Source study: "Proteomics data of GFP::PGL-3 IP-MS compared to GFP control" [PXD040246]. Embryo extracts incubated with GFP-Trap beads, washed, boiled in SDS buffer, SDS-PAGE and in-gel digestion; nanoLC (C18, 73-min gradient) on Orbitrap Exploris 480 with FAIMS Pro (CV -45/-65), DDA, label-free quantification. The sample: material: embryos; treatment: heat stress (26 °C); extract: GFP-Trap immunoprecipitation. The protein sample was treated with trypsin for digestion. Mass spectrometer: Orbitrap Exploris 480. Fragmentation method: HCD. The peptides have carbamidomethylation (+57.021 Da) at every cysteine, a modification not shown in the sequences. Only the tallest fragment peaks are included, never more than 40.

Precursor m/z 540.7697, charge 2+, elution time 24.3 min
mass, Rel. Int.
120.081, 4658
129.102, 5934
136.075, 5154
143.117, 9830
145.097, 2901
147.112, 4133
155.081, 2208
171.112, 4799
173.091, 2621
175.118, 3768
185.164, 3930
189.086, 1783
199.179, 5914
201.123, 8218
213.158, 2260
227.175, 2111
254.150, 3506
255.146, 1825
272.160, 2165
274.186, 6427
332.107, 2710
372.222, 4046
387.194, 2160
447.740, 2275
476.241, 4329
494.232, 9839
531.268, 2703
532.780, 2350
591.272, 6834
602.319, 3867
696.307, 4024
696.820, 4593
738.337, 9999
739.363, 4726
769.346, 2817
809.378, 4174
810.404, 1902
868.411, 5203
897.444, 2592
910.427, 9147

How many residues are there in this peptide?
10 residues long.

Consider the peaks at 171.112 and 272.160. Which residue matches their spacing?
Measured gap 101.048 versus residue mass 101.048: a match to threonine (T).

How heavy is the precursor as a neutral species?
1079.525 Da; that is (m/z − 1.00728) times 2.

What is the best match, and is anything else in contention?
AVTAFN[Deamidated]SDVR, 99%

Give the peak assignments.
120.081: immonium F
143.117: a(2)
171.112: b(2)
175.118: y(1)
254.150: b(3)-H2O
272.160: b(3)
274.186: y(2)
476.241: y(4)
591.272: y(5)
738.337: y(6)
809.378: y(7)
910.427: y(8)